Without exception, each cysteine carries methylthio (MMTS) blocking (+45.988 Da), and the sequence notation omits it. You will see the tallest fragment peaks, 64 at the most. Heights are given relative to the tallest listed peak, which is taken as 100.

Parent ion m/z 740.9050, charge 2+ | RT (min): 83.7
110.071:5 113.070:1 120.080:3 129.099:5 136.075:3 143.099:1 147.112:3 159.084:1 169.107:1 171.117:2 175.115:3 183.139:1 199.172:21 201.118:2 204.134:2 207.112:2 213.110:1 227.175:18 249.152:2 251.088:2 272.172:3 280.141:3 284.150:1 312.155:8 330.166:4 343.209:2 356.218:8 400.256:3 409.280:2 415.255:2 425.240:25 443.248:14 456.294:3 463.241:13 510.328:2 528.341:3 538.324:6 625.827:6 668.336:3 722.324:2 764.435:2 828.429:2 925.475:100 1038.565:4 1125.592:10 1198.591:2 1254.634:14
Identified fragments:
* 272.172 = y2 +PR
* 343.209 = y3 +A
* 456.294 = y4 +L
* 828.429 = y7 +QED
* 925.475 = y8 +P
* 463.241 = y8^2
* 1038.565 = y9 +I
* 1125.592 = y10 +S
* 1254.634 = y11 +E
* 227.175 = b2 +II
* 356.218 = b3 +E
* 443.248 = b4 +S
* 425.240 = b4-H2O
* 538.324 = b5-H2O
* 415.255 = a4
* 312.155 = internal IES-H2O
* 330.166 = internal IES
Likeliest peptide: IIESIPQEDLAPR
Confidence in the match: confident
Not ruled out: nothing close
Modified residues: none; Molecular formula: C65H109N17O22; Error: +1.4 ppm; Matched intensity: 72%; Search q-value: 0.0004; Source protein: KASH domain-containing protein (HPBE_LOCUS4197, A0A3P8AH06); Observed mass: 1479.795 Da; Specificity: one end was not made by the enzyme

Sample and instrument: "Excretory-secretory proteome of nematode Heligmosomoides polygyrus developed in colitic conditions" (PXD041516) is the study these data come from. Origin (species): Heligmosomoides polygyrus bakeri. Experimental condition: material: excretory-secretory products; time: L4 stage (6 days post infection). Proteolysis was carried out with trypsin. Mass spectrometer used: LTQ Orbitrap Elite.